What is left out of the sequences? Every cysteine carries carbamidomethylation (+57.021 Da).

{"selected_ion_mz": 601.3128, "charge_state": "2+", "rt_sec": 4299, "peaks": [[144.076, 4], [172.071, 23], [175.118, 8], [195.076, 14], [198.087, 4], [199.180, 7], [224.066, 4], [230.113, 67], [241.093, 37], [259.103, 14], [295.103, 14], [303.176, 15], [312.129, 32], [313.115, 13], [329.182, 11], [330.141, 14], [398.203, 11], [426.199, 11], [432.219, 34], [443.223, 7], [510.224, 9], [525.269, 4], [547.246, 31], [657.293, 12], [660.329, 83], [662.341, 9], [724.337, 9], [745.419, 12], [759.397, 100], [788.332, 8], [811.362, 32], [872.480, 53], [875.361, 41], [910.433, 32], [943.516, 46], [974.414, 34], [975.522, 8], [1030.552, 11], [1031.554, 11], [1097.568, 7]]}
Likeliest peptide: NGSALVIDEAGR (prob. 0.99)
Chemical formula: C49H84N16O19; Monoisotopic mass: 1200.6099 Da; Precursor mass error: +1.0 ppm; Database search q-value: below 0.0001; Organism: Bdellovibrio bacteriovorus; Observed mass: 1200.611 Da; Residues the ladder does not order: N1-G2, A10-G11
Marked peaks: 175.118 [y1+], 303.176 [y3+], 432.219 [y4+], 547.246 [y5+], 660.329 [y6+], 759.397 [y7+], 872.480 [y8+], 943.516 [y9+], 1030.552 [y10+], 172.071 [b2+], 259.103 [b3+], 330.141 [b4+], 443.223 [b5+], 241.093 [b3-H2O+], 312.129 [b4-H2O+], 313.115 [b4-NH3+], 426.199 [b5-NH3+], 525.269 [b6-NH3+], 144.076 [a2+], 1031.554 [y10+ isotope]
Probably co-isolated: TQVSMFDM(ox)TK (2+, m/z 602.27): 230.113 [b2+], 329.182 [b3+], 510.224 [y4+], 657.293 [y5+], 788.332 [y6+], 875.361 [y7+]

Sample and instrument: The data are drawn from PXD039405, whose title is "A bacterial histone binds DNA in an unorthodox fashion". Digestion of the proteins employed trypsin. Fragmentation | HCD.